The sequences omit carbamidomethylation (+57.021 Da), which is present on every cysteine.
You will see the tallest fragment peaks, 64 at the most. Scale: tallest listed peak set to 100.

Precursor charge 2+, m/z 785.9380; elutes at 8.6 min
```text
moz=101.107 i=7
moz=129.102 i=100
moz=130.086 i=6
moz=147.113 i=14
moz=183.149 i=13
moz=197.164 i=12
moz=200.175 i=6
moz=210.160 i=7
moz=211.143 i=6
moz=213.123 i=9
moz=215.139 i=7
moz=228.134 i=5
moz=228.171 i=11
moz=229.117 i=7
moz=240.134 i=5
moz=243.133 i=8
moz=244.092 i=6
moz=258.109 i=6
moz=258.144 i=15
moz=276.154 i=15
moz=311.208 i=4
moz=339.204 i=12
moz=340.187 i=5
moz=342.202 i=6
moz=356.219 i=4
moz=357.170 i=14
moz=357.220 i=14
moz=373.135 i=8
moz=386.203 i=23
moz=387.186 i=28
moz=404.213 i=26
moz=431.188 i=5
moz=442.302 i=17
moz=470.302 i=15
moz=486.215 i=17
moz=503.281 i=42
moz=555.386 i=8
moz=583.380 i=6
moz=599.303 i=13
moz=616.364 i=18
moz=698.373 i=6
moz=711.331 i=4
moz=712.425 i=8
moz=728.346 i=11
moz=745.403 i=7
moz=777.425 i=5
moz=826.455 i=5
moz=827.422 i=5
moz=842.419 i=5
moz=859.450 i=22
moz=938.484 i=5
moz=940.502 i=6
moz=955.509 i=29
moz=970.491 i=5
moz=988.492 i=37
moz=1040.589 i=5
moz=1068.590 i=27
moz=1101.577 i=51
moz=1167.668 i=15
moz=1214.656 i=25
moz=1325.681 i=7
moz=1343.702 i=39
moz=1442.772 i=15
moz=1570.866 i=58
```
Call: KVEILENEIVQEK (prob. 99%)
Modified residues: none
Monoisotopic mass: 1569.8614 Da
Mass error: +0.0 ppm
Bond coverage: 12 of 12
Precursor neutral mass: 1569.861 Da
Order not fixed by the main ion series: none
Peak assignments:
147.113	y(1)
276.154	y(2)
404.213	y(3)
503.281	y(4)
616.364	y(5)
745.403	y(6)
859.450	y(7)
988.492	y(8)
1101.577	y(9)
1214.656	y(10)
1343.702	y(11)
1442.772	y(12)
228.171	b(2)
583.380	b(5)
712.425	b(6)
955.509	b(8)
1068.590	b(9)
1167.668	b(10)
129.102	y(1)-H2O
130.086	y(1)-NH3
258.144	y(2)-H2O
386.203	y(3)-H2O
387.186	y(3)-NH3
842.419	y(7)-NH3
970.491	y(8)-H2O
1325.681	y(11)-H2O
210.160	b(2)-H2O
211.143	b(2)-NH3
339.204	b(3)-H2O
340.187	b(3)-NH3
938.484	b(8)-NH3
101.107	a(1)
200.175	a(2)
555.386	a(5)
777.425	parent-NH3++
1570.866	parent
215.139	internal-EI-CO
228.134	internal-VQ
229.117	internal-VE
243.133	internal-EI
244.092	internal-EN
258.109	internal-QE
342.202	internal-VEI
356.219	internal-EIL
373.135	internal-ENE
486.215	internal-LENE

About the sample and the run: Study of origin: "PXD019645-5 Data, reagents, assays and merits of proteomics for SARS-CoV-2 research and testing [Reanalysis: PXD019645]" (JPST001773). Enzyme: trypsin. Measured on Orbitrap Fusion Lumos.